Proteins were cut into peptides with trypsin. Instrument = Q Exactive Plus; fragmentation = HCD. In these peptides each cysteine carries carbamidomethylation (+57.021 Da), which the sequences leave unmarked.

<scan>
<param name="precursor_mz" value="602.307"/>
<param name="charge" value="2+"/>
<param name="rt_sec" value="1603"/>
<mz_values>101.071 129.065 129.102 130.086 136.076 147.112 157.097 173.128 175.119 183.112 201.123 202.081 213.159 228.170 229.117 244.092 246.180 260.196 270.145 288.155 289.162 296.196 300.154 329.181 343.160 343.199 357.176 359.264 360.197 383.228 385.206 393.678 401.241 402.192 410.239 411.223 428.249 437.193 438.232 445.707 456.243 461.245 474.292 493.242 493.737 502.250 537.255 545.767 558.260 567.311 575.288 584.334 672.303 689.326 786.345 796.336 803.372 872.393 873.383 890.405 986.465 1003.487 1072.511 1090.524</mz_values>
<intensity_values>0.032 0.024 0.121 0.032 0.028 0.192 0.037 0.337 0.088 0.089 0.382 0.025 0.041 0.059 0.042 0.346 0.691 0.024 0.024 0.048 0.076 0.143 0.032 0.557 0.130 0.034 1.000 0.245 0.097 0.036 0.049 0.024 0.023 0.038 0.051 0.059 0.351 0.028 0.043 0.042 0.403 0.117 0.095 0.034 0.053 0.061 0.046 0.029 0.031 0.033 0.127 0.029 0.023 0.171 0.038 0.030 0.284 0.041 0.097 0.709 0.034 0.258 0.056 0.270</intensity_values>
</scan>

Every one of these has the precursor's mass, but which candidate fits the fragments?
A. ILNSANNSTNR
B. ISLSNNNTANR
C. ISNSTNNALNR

Answer: B
Matched fragment ions of the b and y series: 5 for A, 16 for B and 8 for C.

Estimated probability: 0.99
Fragment annotation:
y1 +R: 175.119
y2 +N: 289.162
y3 +A: 360.197
y4 +T: 461.245
y5 +N: 575.288
y6 +N: 689.326
y7 +N: 803.372
y7^2+: 402.192
y8 +S: 890.405
y8^2+: 445.707
y9 +L: 1003.487
y9^2+: 502.250
y10 +S: 1090.524
y10^2+: 545.767
b2 +IS: 201.123
b4 +LS: 401.241
y5-17: 558.260
y6-17: 672.303
y7-17: 786.345
y7-17^2+: 393.678
y8-18: 872.393
y8-17: 873.383
y8-17^2+: 437.193
y9-17: 986.465
y9-18^2+: 493.242
y9-17^2+: 493.737
y10-18: 1072.511
y10-17^2+: 537.255
b2-18: 183.112
b3-18: 296.196
b4-18: 383.228
a2: 173.128
int SN: 202.081
int SLS-18: 270.145
int SLS: 288.155